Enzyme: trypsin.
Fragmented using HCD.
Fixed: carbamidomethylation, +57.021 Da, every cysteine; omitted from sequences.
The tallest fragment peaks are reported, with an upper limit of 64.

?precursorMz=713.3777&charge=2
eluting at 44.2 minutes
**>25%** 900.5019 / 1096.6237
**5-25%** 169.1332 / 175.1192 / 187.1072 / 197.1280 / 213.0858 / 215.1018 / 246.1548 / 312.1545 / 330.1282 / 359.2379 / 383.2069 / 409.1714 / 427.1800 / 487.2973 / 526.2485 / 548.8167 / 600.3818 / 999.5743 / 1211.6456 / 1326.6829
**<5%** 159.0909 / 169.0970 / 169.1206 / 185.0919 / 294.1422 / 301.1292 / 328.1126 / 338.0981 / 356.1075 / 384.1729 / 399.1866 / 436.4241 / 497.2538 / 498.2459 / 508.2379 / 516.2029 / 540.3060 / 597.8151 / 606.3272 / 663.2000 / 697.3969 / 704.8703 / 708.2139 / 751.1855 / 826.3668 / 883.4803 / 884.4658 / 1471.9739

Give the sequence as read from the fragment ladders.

From precursor m/z 713.3777 and charge 2+, the neutral mass comes to 1424.741 Da.

We read the y series from the C-terminus, starting from water plus a proton (19.018):
y1 175.1192: +156.1014 = R
y2 246.1548: +71.0356 = A
y3 359.2379: +113.0831 = L/I
y4 487.2973: +128.0594 = Q
y5 600.3818: +113.0845 = L/I
y7 900.5019: +300.1201 = a gap that fits H + Y, or N + W (order open)
y8 999.5743: +99.0724 = V
y9 1096.6237: +97.0494 = P
y10 1211.6456: +115.0219 = D
y11 1326.6829: +115.0373 = D
Beyond the last y ion, up to the whole peptide (MH+): 99.07 = V

The b-ion series, read from the N-terminus, with a start of 1.007 (one proton):
b2 215.1018: +214.0945 = a gap that fits D + V (order open)
b3 330.1282: +115.0264 = D
b4 427.1800: +97.0518 = P
b5 526.2485: +99.0685 = V
b7 826.3668: +300.1183 = a gap that fits H + Y, or N + W (order open)

Partial sequence: VDDPV[gap 300.1183]LQLAR. Each L may be isoleucine.

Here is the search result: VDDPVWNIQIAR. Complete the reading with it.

- WN: calculated 300.122, observed 300.1183
Calculated mass 1424.741 Da; observed 1424.741 Da.

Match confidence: secure
Peaks accounted for:
immonium W	159.0909
PV-CO internal	169.1332
y1	175.1192
DP-CO internal	185.0919
a2	187.1072
PV internal	197.1280
DP internal	213.0858
b2	215.1018
y2	246.1548
WN internal	301.1292
DPV internal	312.1545
DDP internal	328.1126
b3	330.1282
y3	359.2379
PVW internal	383.2069
a4	399.1866
b4-H2O	409.1714
b4	427.1800
y4	487.2973
b5-H2O	508.2379
b5	526.2485
y9-NH3^2+	540.3060
y9^2+	548.8167
y10-NH3^2+	597.8151
y5	600.3818
y10^2+	606.3272
y6-NH3	697.3969
precursor-NH3^2+	704.8703
b7	826.3668
y7-NH3	883.4803
y7	900.5019
y8	999.5743
y9	1096.6237
y10	1211.6456
y11	1326.6829